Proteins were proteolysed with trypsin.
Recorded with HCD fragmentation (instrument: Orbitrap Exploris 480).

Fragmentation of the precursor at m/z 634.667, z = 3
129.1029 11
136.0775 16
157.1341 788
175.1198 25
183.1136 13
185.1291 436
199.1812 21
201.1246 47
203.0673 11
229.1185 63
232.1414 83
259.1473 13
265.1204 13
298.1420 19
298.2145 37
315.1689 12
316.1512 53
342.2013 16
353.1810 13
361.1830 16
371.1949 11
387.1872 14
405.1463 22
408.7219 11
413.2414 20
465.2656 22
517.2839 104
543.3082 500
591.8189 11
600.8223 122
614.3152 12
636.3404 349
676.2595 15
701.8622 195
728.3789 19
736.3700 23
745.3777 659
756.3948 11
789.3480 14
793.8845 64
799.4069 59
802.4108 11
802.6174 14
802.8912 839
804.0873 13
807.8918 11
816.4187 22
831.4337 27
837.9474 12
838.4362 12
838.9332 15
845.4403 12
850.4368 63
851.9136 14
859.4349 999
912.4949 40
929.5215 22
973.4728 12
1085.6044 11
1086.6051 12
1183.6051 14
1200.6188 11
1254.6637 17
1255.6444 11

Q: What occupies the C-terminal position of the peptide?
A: R = arginine.

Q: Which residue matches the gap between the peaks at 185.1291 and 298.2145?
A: Observed difference: 113.0854. Matching residue: leucine or isoleucine (L/I). Residue mass: 113.0841.

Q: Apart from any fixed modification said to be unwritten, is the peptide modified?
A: No, none to report.

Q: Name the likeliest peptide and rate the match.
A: AILDSMADGVIALDREGR
Match probability: 0.99

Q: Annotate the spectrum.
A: 157.1341 a2 | 175.1198 y1 | 185.1291 b2 | 201.1246 int(LD-CO) | 203.0673 int(DS) | 229.1185 int(LD) | 232.1414 y2 | 259.1473 y4²⁺ | 298.1420 int(LDS-H2O) | 298.2145 b3 | 316.1512 int(LDS) | 342.2013 int(ILD) | 361.1830 y3 | 405.1463 int(DSMA) | 408.7219 y7²⁺ | 413.2414 b4 | 465.2656 y8²⁺ | 517.2839 y4 | 543.3082 y10²⁺ | 591.8189 y11-H2O²⁺ | 600.8223 y11²⁺ | 636.3404 y12²⁺ | 701.8622 y13²⁺ | 728.3789 y6-NH3 | 736.3700 y14-H2O²⁺ | 745.3777 y14²⁺ | 793.8845 y15-H2O²⁺ | 799.4069 y7-NH3 | 802.8912 y15²⁺ | 850.4368 y16-H2O²⁺ | 859.4349 y16²⁺ | 912.4949 y8-NH3 | 929.5215 y8 | 973.4728 b10 | 1085.6044 y10 | 1086.6051 y10 13C | 1183.6051 y11-NH3

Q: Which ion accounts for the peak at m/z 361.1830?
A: At m/z 361.1830: y3, corresponding to the last 3 residues (EGR), charge 1+.

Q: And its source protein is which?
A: histidine kinase (SAMN02745219_00661, A0A1M6CFJ7, Desulfofundulus thermosubterraneus), residues 121 to 138.

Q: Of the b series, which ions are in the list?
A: b2, b3, b4 and b10.

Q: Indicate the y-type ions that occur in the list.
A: y1, y2, y3, y4, y7, y8, y10, y11, y12, y13, y14, y15 and y16.